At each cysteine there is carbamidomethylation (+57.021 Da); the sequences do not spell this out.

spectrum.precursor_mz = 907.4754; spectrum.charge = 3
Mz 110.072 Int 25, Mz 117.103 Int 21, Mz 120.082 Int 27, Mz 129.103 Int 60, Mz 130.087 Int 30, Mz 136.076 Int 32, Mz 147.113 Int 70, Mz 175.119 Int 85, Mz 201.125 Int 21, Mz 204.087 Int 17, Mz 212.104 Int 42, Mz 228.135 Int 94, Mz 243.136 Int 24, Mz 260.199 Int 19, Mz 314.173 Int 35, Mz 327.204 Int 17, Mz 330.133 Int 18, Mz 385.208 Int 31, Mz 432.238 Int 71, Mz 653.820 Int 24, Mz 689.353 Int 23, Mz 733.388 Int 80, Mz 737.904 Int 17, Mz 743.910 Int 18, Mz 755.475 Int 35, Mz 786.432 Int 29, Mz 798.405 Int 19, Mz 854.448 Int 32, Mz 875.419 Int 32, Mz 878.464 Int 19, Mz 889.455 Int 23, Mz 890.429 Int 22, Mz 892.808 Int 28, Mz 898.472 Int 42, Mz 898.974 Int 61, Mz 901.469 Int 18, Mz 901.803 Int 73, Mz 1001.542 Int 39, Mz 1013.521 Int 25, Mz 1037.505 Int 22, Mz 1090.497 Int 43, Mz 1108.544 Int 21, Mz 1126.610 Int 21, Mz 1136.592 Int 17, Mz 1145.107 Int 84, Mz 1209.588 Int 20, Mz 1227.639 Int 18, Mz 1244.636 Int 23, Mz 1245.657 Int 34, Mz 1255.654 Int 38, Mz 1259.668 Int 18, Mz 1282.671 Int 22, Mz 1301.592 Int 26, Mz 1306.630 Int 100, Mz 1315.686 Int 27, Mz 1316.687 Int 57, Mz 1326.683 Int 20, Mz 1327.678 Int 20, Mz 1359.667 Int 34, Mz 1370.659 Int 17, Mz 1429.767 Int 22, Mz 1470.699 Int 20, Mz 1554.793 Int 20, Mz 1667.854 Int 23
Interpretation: RLTAIIEEAEEAPGARPQLQDAWR - very likely, 90%
Mods: none; Elemental formula: C118H190N36O38; Precursor error: +0.1 ppm; Share of listed intensity explained: 30%; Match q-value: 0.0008; From protein: Epiplakin (EPPK1, P58107); Protein's organism: Homo sapiens; Neutral mass: 2719.404 Da; Order not shown by the fragments: L2-E10, P13-R16, P17-D21, A22-W23
Marked peaks:
y1: 175.119
y3: 432.238
y8: 1013.521
y13++: 733.388
y23++: 1282.671
b10: 1126.610
b11: 1255.654
b12: 1326.683
b16++: 854.448
b21++: 1145.107
y12-NH3++: 689.353
b21-NH3++: 1136.592
precursor-H2O+++: 901.469
precursor-NH3+++: 901.803
int. EEA: 330.133
b12 iso1: 1327.678

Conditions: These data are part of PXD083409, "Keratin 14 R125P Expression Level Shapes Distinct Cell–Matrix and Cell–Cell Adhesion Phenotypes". Biological source: Homo sapiens. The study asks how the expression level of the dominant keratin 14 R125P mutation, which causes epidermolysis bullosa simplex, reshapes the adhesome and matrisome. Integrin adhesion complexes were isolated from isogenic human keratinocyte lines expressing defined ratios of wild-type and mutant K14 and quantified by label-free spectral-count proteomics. Digestion enzyme: trypsin. Analysis was carried out on Q Exactive HF.